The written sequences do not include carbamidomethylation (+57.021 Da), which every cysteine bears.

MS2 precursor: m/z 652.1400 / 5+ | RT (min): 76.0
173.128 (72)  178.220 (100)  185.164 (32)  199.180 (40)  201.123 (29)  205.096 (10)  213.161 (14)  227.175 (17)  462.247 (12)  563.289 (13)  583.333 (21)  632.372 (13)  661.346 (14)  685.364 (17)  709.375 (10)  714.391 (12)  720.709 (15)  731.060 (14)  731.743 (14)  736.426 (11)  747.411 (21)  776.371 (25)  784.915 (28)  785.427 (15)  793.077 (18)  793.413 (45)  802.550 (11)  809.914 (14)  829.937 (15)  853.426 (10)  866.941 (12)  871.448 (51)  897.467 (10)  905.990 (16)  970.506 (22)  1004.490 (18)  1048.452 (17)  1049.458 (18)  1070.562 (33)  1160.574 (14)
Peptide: SIFGEDALANVSIEK[GG]PIHQGPDAAVTGHIR, 60%
Neutral mass: 3255.664 Da
Ion assignments:
173.128 (72) [a2]  178.220 (100) [?]  185.164 (32) [?]  199.180 (40) [?]  201.123 (29) [b2]  205.096 (10) [?]  213.161 (14) [?]  227.175 (17) [?]  462.247 (12) [?]  563.289 (13) [?]  583.333 (21) [y5]  632.372 (13) [?]  661.346 (14) [?]  685.364 (17) [?]  709.375 (10) [?]  714.391 (12) [?]  720.709 (15) [?]  731.060 (14) [?]  731.743 (14) [?]  736.426 (11) [?]  747.411 (21) [?]  776.371 (25) [?]  784.915 (28) [y15(2+)]  785.427 (15) [?]  793.077 (18) [?]  793.413 (45) [?]  802.550 (11) [?]  809.914 (14) [?]  829.937 (15) [?]  853.426 (10) [?]  866.941 (12) [?]  871.448 (51) [?]  897.467 (10) [y16-NH3(2+)]  905.990 (16) [y16(2+)]  970.506 (22) [y17(2+)]  1004.490 (18) [?]  1048.452 (17) [?]  1049.458 (18) [?]  1070.562 (33) [y19(2+)]  1160.574 (14) [?]

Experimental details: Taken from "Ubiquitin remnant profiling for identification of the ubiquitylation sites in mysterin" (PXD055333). organism=Homo sapiens. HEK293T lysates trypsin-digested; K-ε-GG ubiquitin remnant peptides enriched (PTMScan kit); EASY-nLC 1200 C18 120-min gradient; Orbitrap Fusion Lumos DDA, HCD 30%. Proteolysis was carried out with trypsin. Instrument: Orbitrap Fusion Lumos; fragmentation: HCD.